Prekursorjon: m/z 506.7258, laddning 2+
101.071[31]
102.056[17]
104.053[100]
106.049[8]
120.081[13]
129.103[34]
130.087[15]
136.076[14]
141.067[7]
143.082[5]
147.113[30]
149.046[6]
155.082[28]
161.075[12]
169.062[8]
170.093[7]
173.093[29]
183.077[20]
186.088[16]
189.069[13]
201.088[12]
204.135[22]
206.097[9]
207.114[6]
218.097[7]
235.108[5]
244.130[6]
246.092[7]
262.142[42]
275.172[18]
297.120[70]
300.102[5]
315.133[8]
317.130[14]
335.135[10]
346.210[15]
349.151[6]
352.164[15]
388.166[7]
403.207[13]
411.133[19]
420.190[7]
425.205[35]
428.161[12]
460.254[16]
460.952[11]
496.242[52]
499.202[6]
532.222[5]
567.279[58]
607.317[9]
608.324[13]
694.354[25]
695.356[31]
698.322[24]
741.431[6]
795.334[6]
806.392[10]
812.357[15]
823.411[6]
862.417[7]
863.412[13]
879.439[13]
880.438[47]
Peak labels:
- 102.056: a1
- 104.053: immonium M
- 129.103: y1-H2O
- 130.087: y1-NH3
- 136.076: immonium Y
- 143.082: internal-AA
- 147.113: y1
- 173.093: a2
- 183.077: b2-H2O
- 186.088: internal-AN
- 201.088: b2
- 207.114: internal-AY-CO
- 218.097: internal-NM-CO
- 235.108: internal-AY
- 244.130: y2-H2O
- 246.092: internal-NM
- 262.142: y2
- 297.120: b3-H2O
- 315.133: b3
- 388.166: internal-ANMA
- 425.205: y3
- 428.161: b4-H2O
- 496.242: y4
- 499.202: b5-H2O
- 567.279: y5
- 698.322: y6
- 795.334: y7-NH3
- 812.357: y7
Candidate: EANMAAYDK 99%
Modifications: none
Chemical formula: C42H65N11O16S
Calculated monoisotopic mass: 1011.4331 Da
Intensity explained: 57%
Backbone bonds with an ion: 7 of 8
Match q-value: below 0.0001
Protein: Dihydrolipoyl dehydrogenase, mitochondrial (LPD1, P09624)
Residues: 487-495
Protein's organism: Saccharomyces cerevisiae
Neutral mass: 1011.437 Da
Probable co-eluting peptide: MGQSFNAAGK/2 at m/z 505.74, with b2 189.069, y2 204.135, y3 275.172, b3 317.130, y4 346.210, y5 460.254, y7 694.354, y9 879.439

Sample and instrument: The sample under study is from Saccharomyces cerevisiae. Conditions of this sample: material: mitochondria; genotype: wild type; method: Orbitrap Exploris 480, DDA positive mode. The protein sample was treated with trypsin for digestion. Fragmentation type: HCD.